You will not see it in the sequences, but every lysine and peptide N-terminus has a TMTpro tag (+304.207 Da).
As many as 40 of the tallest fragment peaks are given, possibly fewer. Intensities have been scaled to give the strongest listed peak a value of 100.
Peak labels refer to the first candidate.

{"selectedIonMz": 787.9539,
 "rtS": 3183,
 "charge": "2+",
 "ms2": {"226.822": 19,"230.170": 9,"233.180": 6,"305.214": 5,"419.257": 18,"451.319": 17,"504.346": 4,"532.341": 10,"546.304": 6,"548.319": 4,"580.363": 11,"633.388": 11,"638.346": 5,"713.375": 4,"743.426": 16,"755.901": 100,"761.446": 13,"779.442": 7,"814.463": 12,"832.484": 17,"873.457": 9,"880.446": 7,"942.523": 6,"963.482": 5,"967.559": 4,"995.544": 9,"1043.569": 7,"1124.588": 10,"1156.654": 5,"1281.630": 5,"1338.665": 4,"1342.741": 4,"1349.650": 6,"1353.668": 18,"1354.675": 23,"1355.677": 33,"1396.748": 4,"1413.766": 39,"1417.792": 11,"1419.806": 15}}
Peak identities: 305.214 [intact tag], 419.257 [b1], 451.319 [y1], 504.346 [a2], 532.341 [b2], 580.363 [y2], 633.388 [b3], 743.426 [y3], 761.446 [b4], 779.442 [parent-NH3++], 814.463 [y4], 832.484 [b5], 942.523 [y5], 995.544 [b6], 1043.569 [y6], 1124.588 [b7], 1156.654 [y7]
Top hit: NLTQAYEK (confident, 99%)
Modifications: only the fixed ones
Molecular formula: C58[13C]14H117N13[15N]4O21
Share of listed intensity explained: 34%
Organism: Bdellovibrio bacteriovorus
Measured neutral mass: 1573.893 Da
Order not shown by the fragments: none

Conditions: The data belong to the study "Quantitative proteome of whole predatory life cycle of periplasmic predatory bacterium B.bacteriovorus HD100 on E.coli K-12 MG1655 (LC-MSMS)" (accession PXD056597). The sample is from Bdellovibrio bacteriovorus HD100. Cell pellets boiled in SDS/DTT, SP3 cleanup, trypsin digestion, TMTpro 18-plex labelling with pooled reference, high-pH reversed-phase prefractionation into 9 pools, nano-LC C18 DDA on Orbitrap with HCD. Digestion: trypsin. Analysis was carried out on Orbitrap Fusion Lumos.